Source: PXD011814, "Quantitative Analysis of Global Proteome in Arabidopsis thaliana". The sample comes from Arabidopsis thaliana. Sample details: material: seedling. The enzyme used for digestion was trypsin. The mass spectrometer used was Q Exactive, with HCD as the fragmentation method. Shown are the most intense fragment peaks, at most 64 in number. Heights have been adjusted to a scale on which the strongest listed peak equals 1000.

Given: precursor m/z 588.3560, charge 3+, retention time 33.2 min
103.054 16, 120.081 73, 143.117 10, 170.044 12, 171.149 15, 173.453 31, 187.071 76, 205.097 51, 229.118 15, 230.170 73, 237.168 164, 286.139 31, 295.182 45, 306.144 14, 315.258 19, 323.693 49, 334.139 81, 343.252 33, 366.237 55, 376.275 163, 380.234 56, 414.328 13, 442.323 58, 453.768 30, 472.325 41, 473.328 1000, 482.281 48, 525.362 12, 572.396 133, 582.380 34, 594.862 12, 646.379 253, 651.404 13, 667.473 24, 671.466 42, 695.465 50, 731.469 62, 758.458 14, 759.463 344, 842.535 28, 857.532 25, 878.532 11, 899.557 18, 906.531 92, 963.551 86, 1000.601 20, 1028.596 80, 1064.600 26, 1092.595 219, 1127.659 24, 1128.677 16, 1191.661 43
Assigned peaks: 120.081 imm. F; 187.071 int GE; 205.097 int FG; 229.118 int EV; 230.170 whole tag; 237.168 y(2)²⁺; 286.139 int GEV; 315.258 a(1); 334.139 int FGE; 343.252 b(1); 376.275 y(1); 414.328 a(2); 442.323 b(2); 473.328 y(2); 525.362 b(3)-CH4SO; 572.396 y(3); 582.380 b(4)-CH4SO; 646.379 b(4); 671.466 y(4); 695.465 b(5)-CH4SO; 731.469 a(5); 759.463 b(5); 842.535 b(6)-CH4SO; 857.532 y(6); 878.532 a(6); 899.557 b(7)-CH4SO; 906.531 b(6); 963.551 b(7); 1028.596 b(8)-CH4SO; 1064.600 a(8); 1092.595 b(8); 1127.659 b(9)-CH4SO; 1191.661 b(9)
Proposed sequence: [TMT6plex]-IVM[Oxidation]GLFGEVVPK[TMT6plex] [0.99]
Modifications: a TMT 6/10/11-plex tag on the N-terminus, oxidation on M3 and a TMT 6/10/11-plex tag on K12; Precursor mass error: -0.4 ppm; Residues whose order the peaks leave open: M3-G4